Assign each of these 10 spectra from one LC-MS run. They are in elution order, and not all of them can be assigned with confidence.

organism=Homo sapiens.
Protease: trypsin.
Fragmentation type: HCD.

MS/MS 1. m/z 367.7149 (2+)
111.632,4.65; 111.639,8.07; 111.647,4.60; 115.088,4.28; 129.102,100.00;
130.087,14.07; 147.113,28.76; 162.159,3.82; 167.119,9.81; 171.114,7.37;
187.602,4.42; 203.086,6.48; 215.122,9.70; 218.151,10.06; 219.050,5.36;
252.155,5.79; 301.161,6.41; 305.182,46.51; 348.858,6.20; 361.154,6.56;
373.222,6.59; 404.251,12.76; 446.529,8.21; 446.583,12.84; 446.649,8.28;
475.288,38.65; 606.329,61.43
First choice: KMAVSAK
Assignment confidence: secure, 99%
Ion assignments: [(129.102, "y1-H2O"), (130.087, "y1-NH3"), (147.113, "y1"), (171.114, "internal AV"), (203.086, "internal MA"), (218.151, "y2"), (305.182, "y3"), (404.251, "y4"), (475.288, "y5"), (606.329, "y6")]

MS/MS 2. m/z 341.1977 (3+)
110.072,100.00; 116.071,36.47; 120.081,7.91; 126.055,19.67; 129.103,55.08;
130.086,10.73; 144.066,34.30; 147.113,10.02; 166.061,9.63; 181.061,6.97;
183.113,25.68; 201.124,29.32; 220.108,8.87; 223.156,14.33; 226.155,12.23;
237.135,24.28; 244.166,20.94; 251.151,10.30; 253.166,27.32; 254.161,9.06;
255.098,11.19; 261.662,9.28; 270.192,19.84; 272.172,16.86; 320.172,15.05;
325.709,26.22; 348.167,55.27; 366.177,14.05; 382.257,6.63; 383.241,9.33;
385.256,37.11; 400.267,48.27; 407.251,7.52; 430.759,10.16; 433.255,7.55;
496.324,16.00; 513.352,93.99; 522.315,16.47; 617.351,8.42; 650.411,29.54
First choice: (+42.01)-TEVHIRPK
Assignment confidence: secure, 99%
Ion assignments: [(110.072, "Imm-H"), (116.071, "a1"), (129.103, "y1-H2O"), (130.086, "y1-NH3"), (144.066, "b1"), (147.113, "y1"), (223.156, "internal HI-CO"), (226.155, "y2-H2O"), (237.135, "internal VH"), (244.166, "y2"), (251.151, "internal HI"), (254.161, "internal RP"), (255.098, "b2-H2O"), (270.192, "internal IR"), (325.709, "y5^2"), (348.167, "internal EVH-H2O"), (366.177, "internal EVH"), (382.257, "y3-H2O"), (383.241, "y3-NH3"), (400.267, "y3"), (407.251, "internal HIR"), (430.759, "y7-H2O^2"), (496.324, "y4-NH3"), (513.352, "y4"), (650.411, "y5")]

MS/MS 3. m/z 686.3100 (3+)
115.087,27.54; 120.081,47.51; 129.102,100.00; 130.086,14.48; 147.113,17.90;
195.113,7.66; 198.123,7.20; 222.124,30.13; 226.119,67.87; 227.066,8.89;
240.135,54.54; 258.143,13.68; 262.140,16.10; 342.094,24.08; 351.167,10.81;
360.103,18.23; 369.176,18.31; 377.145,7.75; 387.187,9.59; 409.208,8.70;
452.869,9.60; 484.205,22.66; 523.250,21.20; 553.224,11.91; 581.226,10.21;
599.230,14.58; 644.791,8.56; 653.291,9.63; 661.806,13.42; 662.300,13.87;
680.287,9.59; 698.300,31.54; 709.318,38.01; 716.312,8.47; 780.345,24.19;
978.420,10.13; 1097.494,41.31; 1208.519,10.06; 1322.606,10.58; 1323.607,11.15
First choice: EKEDDVPQFTSAGENFDK with an M+1 precursor
Assignment confidence: probable, 90%
Ion assignments: [(120.081, "Imm-F"), (129.102, "y1-H2O"), (130.086, "y1-NH3"), (147.113, "y1"), (198.123, "internal PQ-CO"), (226.119, "internal PQ"), (240.135, "b2-H2O"), (258.143, "b2"), (262.140, "y2"), (342.094, "internal EDD-H2O"), (360.103, "internal EDD"), (369.176, "b3-H2O"), (377.145, "internal NFD"), (387.187, "b3"), (409.208, "y3"), (484.205, "b4-H2O"), (523.250, "y4"), (599.230, "b5-H2O"), (661.806, "y12-H2O^2"), (662.300, "y12-NH3^2"), (680.287, "precursor-NH3^3"), (698.300, "b6-H2O"), (709.318, "y6"), (716.312, "b6"), (780.345, "y7"), (1097.494, "y10-H2O"), (1322.606, "y12-H2O"), (1323.607, "y12-NH3")]

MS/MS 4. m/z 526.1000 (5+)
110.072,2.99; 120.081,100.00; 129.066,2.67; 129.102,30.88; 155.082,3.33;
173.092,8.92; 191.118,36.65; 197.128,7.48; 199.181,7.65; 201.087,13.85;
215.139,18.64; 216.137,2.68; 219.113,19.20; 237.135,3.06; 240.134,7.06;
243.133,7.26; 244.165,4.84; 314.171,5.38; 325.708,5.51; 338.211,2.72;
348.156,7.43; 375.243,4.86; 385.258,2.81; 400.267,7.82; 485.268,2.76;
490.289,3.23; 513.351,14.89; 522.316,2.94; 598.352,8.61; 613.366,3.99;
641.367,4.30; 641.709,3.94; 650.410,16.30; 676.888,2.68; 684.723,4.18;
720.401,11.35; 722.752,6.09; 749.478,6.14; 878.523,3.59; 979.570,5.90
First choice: FAEIIEKNLKSASSKTEVHIRPK with an M+1 precursor
Assignment confidence: probable, 85%
Ion assignments: [(110.072, "Imm-H"), (120.081, "Imm-F"), (129.102, "y1-H2O"), (173.092, "internal AE-CO"), (191.118, "a2"), (201.087, "internal AE"), (215.139, "internal EI-CO"), (219.113, "b2"), (237.135, "internal VH"), (243.133, "internal EI"), (244.165, "y2"), (314.171, "internal AEI"), (325.708, "y5^2"), (348.156, "b3"), (375.243, "y6^2"), (400.267, "y3"), (485.268, "internal IEKN"), (490.289, "y8^2"), (513.351, "y4"), (641.367, "y11^2"), (641.709, "y17^3"), (650.410, "y5"), (676.888, "y12^2"), (684.723, "y18^3"), (720.401, "y13^2"), (749.478, "y6"), (878.523, "y7"), (979.570, "y8")]

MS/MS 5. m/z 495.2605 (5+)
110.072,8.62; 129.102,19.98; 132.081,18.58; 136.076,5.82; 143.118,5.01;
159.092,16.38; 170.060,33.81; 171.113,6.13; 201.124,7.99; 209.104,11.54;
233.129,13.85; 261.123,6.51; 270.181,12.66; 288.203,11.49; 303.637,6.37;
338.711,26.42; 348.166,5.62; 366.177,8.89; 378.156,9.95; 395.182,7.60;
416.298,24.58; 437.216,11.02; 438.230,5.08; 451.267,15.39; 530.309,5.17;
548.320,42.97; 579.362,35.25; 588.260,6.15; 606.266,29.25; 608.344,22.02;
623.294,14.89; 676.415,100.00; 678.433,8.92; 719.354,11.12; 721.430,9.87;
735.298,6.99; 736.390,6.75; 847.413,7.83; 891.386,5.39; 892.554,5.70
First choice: WAHLDIAGVM(+15.99)TNKDEVPYLRK
Assignment confidence: probable, 90%
Ion assignments: [(110.072, "Imm-H"), (129.102, "y1-H2O"), (136.076, "Imm-Y"), (159.092, "Imm-W"), (338.711, "y5^2"), (366.177, "internal HLD"), (395.182, "b3"), (416.298, "y3"), (437.216, "internal AHLD"), (530.309, "internal PYLR"), (579.362, "y4"), (623.294, "b5"), (676.415, "y5")]

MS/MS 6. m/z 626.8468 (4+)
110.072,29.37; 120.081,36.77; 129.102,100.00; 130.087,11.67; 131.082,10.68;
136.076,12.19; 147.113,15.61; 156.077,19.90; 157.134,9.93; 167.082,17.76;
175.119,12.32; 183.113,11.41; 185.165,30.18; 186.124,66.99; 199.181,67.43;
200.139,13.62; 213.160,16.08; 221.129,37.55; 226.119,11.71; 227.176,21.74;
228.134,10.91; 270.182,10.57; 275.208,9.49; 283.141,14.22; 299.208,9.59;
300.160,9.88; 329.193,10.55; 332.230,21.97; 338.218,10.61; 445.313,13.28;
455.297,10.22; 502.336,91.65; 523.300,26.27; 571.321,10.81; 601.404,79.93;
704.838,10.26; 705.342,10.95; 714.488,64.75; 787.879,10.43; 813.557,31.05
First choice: (+42.01)-TRTFYGLHQDFPSVVLVGLGKK
Assignment confidence: probable, 90%
Ion assignments: [(110.072, "Imm-H"), (120.081, "Imm-F"), (129.102, "y1-H2O"), (130.087, "y1-NH3"), (136.076, "Imm-Y"), (147.113, "y1"), (185.165, "internal VL-CO"), (186.124, "internal GK"), (213.160, "internal VL"), (228.134, "internal GLG"), (270.182, "internal LVG"), (275.208, "y2"), (283.141, "b2-NH3"), (299.208, "internal LGK"), (332.230, "y3"), (445.313, "y4"), (502.336, "y5"), (601.404, "y6"), (704.838, "b11^2"), (705.342, "b11^2 isotope"), (714.488, "y7"), (787.879, "b13-H2O^2"), (813.557, "y8")]

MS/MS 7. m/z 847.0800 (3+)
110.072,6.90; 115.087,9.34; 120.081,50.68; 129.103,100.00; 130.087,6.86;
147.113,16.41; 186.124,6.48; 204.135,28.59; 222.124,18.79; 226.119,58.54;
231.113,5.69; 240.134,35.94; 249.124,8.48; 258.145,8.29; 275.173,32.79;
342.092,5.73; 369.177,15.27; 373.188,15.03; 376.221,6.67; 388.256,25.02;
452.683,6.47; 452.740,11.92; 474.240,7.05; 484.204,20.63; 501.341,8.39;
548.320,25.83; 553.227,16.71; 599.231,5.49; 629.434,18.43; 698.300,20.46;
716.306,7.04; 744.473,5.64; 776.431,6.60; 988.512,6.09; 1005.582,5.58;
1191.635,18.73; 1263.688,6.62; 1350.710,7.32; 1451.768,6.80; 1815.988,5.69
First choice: EKEDDVPQ(+0.98)FTSAGENFDKLLAGK
Assignment confidence: probable, 85%
Competing matches: EKEDDVPQFTSAGENFDKLLAGK with an M+1 precursor - outside chance, 10%
Ion assignments for the leading candidate: [(120.081, "Imm-F"), (129.103, "y1-H2O"), (130.087, "y1-NH3"), (147.113, "y1"), (186.124, "y2-H2O"), (204.135, "y2"), (231.113, "internal FT-H2O"), (240.134, "b2-H2O"), (249.124, "internal FT"), (258.145, "b2"), (275.173, "y3"), (369.177, "b3-H2O"), (388.256, "y4"), (484.204, "b4-H2O"), (501.341, "y5"), (599.231, "b5-H2O"), (629.434, "y6"), (698.300, "b6-H2O"), (716.306, "b6"), (744.473, "y7"), (1005.582, "y9"), (1191.635, "y11")]

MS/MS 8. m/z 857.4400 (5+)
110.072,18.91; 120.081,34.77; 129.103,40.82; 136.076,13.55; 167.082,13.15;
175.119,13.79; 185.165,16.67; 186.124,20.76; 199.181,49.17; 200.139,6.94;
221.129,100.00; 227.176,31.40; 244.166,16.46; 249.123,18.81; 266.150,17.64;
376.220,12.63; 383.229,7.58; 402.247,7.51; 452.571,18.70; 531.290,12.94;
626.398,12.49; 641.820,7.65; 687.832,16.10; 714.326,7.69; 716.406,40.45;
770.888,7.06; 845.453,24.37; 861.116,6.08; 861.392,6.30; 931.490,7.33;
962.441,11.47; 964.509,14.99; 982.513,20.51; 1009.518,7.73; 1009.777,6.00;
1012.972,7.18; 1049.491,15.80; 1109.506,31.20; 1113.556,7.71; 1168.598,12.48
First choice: TFYGLHQDFPSVVLVGLGKKAAGIDEQENWHEGKENIR with an M+1 precursor
Assignment confidence: probable, 90%
Ion assignments: [(110.072, "Imm-H"), (120.081, "Imm-F"), (136.076, "Imm-Y"), (175.119, "y1"), (186.124, "internal GK"), (200.139, "internal KA"), (221.129, "a2"), (249.123, "b2"), (266.150, "y4^2"), (383.229, "internal PSVV"), (402.247, "y3"), (531.290, "y4"), (641.820, "y10^2"), (687.832, "b12-H2O^2"), (716.406, "y6"), (845.453, "y7"), (962.441, "b8"), (964.509, "y8-H2O"), (982.513, "y8"), (1012.972, "y17^2"), (1109.506, "b9"), (1168.598, "y9")]

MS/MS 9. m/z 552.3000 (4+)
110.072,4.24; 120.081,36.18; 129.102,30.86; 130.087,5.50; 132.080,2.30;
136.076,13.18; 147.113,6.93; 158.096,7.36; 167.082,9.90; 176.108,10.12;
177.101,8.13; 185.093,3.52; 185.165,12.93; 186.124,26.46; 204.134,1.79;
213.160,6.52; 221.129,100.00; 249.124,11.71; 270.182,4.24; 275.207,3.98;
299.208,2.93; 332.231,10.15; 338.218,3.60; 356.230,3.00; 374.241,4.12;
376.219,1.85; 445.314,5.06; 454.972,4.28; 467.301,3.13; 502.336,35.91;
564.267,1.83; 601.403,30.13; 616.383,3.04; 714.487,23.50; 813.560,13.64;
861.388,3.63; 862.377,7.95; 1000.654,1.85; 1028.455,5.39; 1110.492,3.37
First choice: TFYGLHQ(+0.98)DFPSVVLVGLGKK
Assignment confidence: probable, 85%
Ion assignments: [(110.072, "Imm-H"), (120.081, "Imm-F"), (129.102, "y1-H2O"), (130.087, "y1-NH3"), (136.076, "Imm-Y"), (147.113, "y1"), (167.082, "internal PS-H2O"), (185.093, "internal PS"), (185.165, "internal VL-CO"), (186.124, "internal GK"), (213.160, "internal VL"), (221.129, "a2"), (249.124, "b2"), (270.182, "internal LVG"), (275.207, "y2"), (299.208, "internal LGK"), (332.231, "y3"), (356.230, "internal GLGK"), (445.314, "y4"), (502.336, "y5"), (601.403, "y6"), (714.487, "y7"), (813.560, "y8"), (1110.492, "b9")]

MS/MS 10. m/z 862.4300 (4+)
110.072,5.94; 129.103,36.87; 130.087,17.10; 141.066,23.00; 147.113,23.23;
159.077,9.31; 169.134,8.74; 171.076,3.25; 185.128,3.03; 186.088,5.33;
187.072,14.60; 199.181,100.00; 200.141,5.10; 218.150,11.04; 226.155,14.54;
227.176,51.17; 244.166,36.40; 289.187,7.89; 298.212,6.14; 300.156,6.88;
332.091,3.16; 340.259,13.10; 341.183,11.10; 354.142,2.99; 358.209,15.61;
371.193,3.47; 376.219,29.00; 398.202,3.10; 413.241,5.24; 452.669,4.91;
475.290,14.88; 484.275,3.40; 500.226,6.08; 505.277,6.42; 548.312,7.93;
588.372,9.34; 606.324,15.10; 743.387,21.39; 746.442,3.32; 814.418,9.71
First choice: N(+0.98)GKTIQVDNTDAEGRLILADALC(+57.02)YAHTFNPK
Assignment confidence: uncertain, 45%
Competing matches: NGKTIQVDN(+0.98)TDAEGRLILADALC(+57.02)YAHTFNPK - outside chance, 10%; NGKTIQ(+0.98)VDNTDAEGRLILADALC(+57.02)YAHTFNPK - outside chance, 5%
Ion assignments for the leading candidate: [(110.072, "Imm-H"), (129.103, "y1-H2O"), (130.087, "y1-NH3"), (147.113, "y1"), (226.155, "y2-H2O"), (244.166, "y2"), (298.212, "internal ILA"), (300.156, "internal LAD"), (340.259, "internal LIL"), (341.183, "y3-NH3"), (358.209, "y3"), (371.193, "internal LADA"), (413.241, "internal ILAD"), (500.226, "internal HTFN"), (505.277, "y4"), (606.324, "y5"), (743.387, "y6"), (814.418, "y7")]